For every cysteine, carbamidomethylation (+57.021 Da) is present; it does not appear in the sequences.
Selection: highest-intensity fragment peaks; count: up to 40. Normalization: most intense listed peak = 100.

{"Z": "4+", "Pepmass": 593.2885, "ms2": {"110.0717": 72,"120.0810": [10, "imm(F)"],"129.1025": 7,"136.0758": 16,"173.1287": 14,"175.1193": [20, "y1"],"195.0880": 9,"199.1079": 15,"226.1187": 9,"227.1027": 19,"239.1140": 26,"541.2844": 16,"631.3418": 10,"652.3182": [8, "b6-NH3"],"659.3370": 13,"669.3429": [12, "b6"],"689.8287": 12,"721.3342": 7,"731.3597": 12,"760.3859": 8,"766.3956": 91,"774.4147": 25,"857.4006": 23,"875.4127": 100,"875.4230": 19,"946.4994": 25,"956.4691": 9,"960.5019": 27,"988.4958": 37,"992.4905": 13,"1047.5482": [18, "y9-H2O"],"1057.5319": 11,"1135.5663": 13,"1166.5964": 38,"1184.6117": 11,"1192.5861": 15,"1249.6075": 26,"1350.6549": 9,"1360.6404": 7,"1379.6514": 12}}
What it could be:
1. RGMLPNAM(ox)RDM(ox)LFPGFPTMR 15%
2. RGMLPNAMRDM(ox)LFPGFPTM(ox)R 15%
3. RGMLPNAM(ox)RDMLFPGFPTM(ox)R 15%
Localization is not certain.

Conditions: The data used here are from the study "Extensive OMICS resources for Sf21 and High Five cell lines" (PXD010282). The study's record names Spodoptera frugiperda and Trichoplusia ni. Sample details: strain: Sf21; material: cells; extract: tryptic peptides, high pH reversed-phase prefractionated; method: MaxQuant Andromeda peak list, HCD FTMS. Enzyme used for proteolysis: trypsin. The software merged each recognised isotope cluster into one peak at charge 1.